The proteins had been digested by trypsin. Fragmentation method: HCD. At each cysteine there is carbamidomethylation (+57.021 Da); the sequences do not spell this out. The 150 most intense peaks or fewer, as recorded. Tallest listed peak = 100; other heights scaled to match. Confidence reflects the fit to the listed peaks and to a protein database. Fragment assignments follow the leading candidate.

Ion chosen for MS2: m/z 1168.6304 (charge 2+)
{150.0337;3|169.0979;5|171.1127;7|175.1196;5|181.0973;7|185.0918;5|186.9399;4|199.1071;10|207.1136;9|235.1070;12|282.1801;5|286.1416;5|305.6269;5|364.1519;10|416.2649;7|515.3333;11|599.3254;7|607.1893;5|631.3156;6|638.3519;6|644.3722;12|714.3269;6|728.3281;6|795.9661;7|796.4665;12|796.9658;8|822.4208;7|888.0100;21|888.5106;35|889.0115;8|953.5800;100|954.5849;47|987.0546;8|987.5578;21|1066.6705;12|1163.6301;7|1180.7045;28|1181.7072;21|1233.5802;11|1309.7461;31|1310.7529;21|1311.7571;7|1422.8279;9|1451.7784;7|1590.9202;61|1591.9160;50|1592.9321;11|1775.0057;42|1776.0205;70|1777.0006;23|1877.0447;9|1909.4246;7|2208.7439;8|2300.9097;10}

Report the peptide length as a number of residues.
Its length is 21 residues.

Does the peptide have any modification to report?
No modifications to list.

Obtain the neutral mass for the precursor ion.
2335.246 Da = 2 × (m/z − 1.00728).

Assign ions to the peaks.
175.1196 (y1); 416.2649 (y3); 515.3333 (y4); 644.3722 (y5); 953.5800 (y8); 1066.6705 (y9); 1180.7045 (y10); 1309.7461 (y11); 1422.8279 (y12); 1590.9202 (y14); 795.9661 (y14++); 1775.0057 (y16); 888.0100 (y16++); 987.0546 (y18++); 235.1070 (b2); 364.1519 (b3); 728.3281 (b7-H2O); 207.1136 (a2); 169.0979 (int(PA)); 171.1127 (int(PT-CO)); 181.0973 (int(PT-H2O)); 185.0918 (int(PS)); 199.1071 (int(PT)); 282.1801 (int(PAL)); 286.1416 (int(TPS)); 638.3519 (int(PALENL)); 796.4665 (y14++ M+1); 796.9658 (y14++ M+2); 888.5106 (y16++ M+1); 889.0115 (y16++ M+2); 954.5849 (y8 M+1); 1181.7072 (y10 M+1); 1310.7529 (y11 M+1); 1311.7571 (y11 M+2); 1591.9160 (y14 M+1); 1592.9321 (y14 M+2); 1776.0205 (y16 M+1)

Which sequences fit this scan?
* YAEPTPSPALENLPLVEVQIR 0.99